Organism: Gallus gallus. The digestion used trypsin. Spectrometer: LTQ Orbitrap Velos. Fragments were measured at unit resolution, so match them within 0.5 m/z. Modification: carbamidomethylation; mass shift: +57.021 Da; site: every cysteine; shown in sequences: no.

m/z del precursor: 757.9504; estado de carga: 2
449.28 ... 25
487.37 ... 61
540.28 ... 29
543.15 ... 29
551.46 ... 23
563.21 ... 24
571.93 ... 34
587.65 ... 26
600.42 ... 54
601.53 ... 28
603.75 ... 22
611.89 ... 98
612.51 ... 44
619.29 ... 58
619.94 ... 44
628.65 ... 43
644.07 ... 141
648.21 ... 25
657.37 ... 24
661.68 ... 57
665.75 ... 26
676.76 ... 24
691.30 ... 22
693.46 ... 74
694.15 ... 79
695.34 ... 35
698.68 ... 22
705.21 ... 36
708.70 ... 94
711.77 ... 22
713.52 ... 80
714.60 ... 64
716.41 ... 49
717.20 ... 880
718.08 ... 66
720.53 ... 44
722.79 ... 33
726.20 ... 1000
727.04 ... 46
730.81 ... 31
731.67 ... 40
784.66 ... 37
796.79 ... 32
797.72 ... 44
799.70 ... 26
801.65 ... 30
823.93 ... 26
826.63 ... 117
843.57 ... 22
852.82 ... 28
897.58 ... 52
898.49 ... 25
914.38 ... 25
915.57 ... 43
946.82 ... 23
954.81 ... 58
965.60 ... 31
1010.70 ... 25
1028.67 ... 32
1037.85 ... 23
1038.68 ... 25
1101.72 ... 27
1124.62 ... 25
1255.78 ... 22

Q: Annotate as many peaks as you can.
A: 487.37 is y4 | 600.42 is y5 | 713.52 is y6 | 826.63 is y7 | 954.81 is y8 | 1101.72 is y9 | 644.07 is y11^2 | 915.57 is b8 | 1028.67 is b9 | 1255.78 is b11 | 897.58 is b8-H2O | 1010.70 is b9-H2O | 1124.62 is b10-H2O | 601.53 is y5 iso1

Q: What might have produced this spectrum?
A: EVGQM[Oxidation]KLLINLIK
Confidence: firm

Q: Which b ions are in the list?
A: b8, b9 and b11.

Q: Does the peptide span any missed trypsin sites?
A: Yes, 1; the enzyme did not cut after K6.

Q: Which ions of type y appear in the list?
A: y4, y5, y6, y7, y8, y9 and y11.

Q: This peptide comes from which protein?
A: Albumin (ALB, P19121), residues 550 to 562.